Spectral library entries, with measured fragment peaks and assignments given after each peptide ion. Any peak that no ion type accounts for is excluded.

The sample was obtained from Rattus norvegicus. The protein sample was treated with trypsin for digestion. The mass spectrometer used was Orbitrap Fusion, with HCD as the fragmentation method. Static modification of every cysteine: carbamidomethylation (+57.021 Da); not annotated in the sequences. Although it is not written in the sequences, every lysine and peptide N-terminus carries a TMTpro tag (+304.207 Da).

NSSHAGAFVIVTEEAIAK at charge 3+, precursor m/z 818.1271
465.2415, 100 = b7++
538.7758, 95 = b8++
588.3102, 76 = b9++
429.7231, 47 = b6++
522.3570, 44 = y2
451.3199, 36 = y1
644.8520, 30 = b10++
365.6937, 23 = b4++
635.4412, 18 = y3
401.2124, 17 = b5++
706.4787, 13 = y4
735.9052, 10 = b12-H2O++
694.3864, 10 = b11++
593.3214, 8 = b3
835.5209, 7 = y5
730.3806, 7 = b4
305.2145, 6 = whole tag
1065.6127, 6 = y7
929.4752, 5 = b7
1076.5446, 5 = b8
801.4177, 4 = b5
1175.6133, 4 = b9
964.5640, 4 = y6
231.0975, 4 = TE internal
360.1400, 3 = TEE internal
356.6883, 3 = b4-H2O++
1164.6801, 3 = y8
431.1772, 3 = TEEA internal
873.9532, 3 = b14++
858.4394, 3 = b6
456.2359, 3 = b7-H2O++
800.4267, 3 = b13-H2O++
330.1295, 2 = EEA internal
1288.6981, 2 = b10
506.2894, 2 = b2
702.3859, 2 = a4
809.4304, 2 = b13++
120.0808, 2 = imm. F
Confidence: secure, 99%

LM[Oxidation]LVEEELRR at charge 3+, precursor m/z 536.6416
515.3090, 100 = parent-CH4SO+++
175.1190, 45 = y1
418.2985, 32 = b1
351.6982, 21 = y5++
614.4195, 21 = b3-CH4SO
501.3357, 20 = b2-CH4SO
565.3338, 18 = b2
222.6557, 17 = y3++
814.4054, 13 = y6-NH3
287.1770, 11 = y4++
831.4316, 10 = y6
390.3035, 10 = a1
678.4179, 9 = b3
305.2144, 9 = whole tag
713.4873, 8 = b4-CH4SO
913.4741, 8 = y7-NH3
685.3621, 7 = y5-NH3
556.3201, 7 = y4-NH3
522.2960, 6 = y8++
702.3898, 6 = y5
427.2777, 6 = y3-NH3
1126.6206, 5 = y9-CH4SO
465.7534, 5 = y7++
930.4999, 5 = y7
444.3041, 4 = y3
416.2197, 4 = y6++
314.1936, 4 = y2-NH3
1026.5577, 4 = y8-NH3
Confidence: secure, 99%

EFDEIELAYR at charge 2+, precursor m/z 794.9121
175.1189, 100 = y1
522.3033, 67 = y4
893.4719, 60 = y7
825.3941, 51 = b4
434.2568, 35 = b1
321.1556, 30 = y2-NH3
696.3519, 28 = b3
136.0757, 27 = imm. Y
305.2143, 24 = whole tag
158.0923, 23 = y1-NH3
1067.5210, 22 = b6
764.4289, 19 = y6
392.1453, 17 = FDE internal
338.1821, 17 = y2
409.2193, 16 = y3
938.4789, 15 = b5
1155.5663, 15 = y9
392.1928, 13 = y3-NH3
406.2619, 13 = a1
120.0808, 10 = imm. F
651.3448, 9 = y5
581.3252, 7 = b2
875.4599, 6 = y7-H2O
1180.6052, 6 = b7
372.1762, 6 = EIE internal
797.3998, 6 = a4
Confidence: secure, 99%

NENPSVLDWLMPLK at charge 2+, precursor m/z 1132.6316
661.4564, 100 = y3
451.3197, 56 = y1
662.3425, 51 = b3
846.4271, 25 = b5
1173.6047, 23 = b8
792.4965, 20 = y4
548.2998, 17 = b2
305.2144, 16 = whole tag
419.2573, 16 = b1
945.4937, 13 = b6
159.0916, 11 = imm. W
634.3471, 10 = a3
512.2710, 9 = PSVLD internal
927.4866, 8 = b6-H2O
1091.6556, 7 = y6
1059.5789, 7 = b7 isotope
1058.5775, 7 = b7
564.4030, 7 = y2
917.4999, 6 = a6
520.3049, 6 = a2
1473.7714, 6 = b10 isotope
1359.6807, 5 = b9
1472.7700, 5 = b10
905.5798, 4 = y5
759.3984, 4 = b4
Confidence: secure, 99%